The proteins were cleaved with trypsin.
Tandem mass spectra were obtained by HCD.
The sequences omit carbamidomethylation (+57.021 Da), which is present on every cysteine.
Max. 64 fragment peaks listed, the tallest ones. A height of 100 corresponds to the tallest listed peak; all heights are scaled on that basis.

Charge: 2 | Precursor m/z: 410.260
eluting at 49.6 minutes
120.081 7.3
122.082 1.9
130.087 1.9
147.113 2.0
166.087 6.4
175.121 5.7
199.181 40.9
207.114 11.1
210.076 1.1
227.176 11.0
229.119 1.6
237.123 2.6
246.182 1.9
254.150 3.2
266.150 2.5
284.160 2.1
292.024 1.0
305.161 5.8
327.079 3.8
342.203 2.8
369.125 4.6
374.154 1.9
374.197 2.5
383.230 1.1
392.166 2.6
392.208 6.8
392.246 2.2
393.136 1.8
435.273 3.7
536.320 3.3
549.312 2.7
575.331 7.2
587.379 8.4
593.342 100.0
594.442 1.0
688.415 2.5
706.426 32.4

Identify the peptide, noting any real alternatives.
ILGTIFR
Confidence: high, 99%
Alternative assignments: none in contention

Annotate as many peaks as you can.
imm F (120.081); y1 (175.121); a2 (199.181); b2 (227.176); y2-NH3 (305.161); y3 (435.273); y4 (536.320); y5-H2O (575.331); y5 (593.342); y6-H2O (688.415); y6 (706.426)

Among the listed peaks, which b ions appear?
b2.

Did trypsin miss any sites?
Missed sites: 0.